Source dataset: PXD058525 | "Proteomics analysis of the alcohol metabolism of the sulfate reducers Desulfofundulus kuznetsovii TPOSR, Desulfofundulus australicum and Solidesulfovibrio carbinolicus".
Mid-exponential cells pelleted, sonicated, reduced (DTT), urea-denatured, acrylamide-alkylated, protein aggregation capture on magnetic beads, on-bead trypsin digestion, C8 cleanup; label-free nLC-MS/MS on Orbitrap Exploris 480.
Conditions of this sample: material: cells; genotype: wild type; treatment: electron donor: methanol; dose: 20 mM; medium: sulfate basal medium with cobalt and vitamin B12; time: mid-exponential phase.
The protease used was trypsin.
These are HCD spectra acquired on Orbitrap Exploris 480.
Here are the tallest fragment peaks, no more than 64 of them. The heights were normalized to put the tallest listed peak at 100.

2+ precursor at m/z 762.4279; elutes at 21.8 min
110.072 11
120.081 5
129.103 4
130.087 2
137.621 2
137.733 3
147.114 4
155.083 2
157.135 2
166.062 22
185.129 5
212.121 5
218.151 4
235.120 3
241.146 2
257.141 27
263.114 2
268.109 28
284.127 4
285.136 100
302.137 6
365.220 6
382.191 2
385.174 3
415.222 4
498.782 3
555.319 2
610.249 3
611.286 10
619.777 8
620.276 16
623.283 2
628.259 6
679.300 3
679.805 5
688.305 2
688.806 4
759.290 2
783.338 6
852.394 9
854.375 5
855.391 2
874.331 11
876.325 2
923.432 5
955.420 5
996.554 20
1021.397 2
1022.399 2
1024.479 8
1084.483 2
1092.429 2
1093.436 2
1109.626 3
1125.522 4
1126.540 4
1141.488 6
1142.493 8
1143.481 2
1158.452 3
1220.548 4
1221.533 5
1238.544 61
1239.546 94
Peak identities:
284.127 → b3-H2O
302.137 → b3
415.222 → b4
498.782 → y8^2
555.319 → y9^2
996.554 → y8
1109.626 → y9
Candidate: TEALLPKEEQIPR
Posterior probability: 0.90
Formula: C67H114N18O22
Calculated monoisotopic mass: 1522.8355 Da
Bonds covered: 3 of 12
Neutral mass: 1522.841 Da
Looks chimeric with: FHPGETAGDMDFAK [z=2] - y1 147.114, y2 218.151, b2 285.136, y3 365.220, b3 382.191, y5 611.286, y7 783.338, y8 854.375, y9 955.420, y11 1141.488, b11 1158.452, y12 1238.544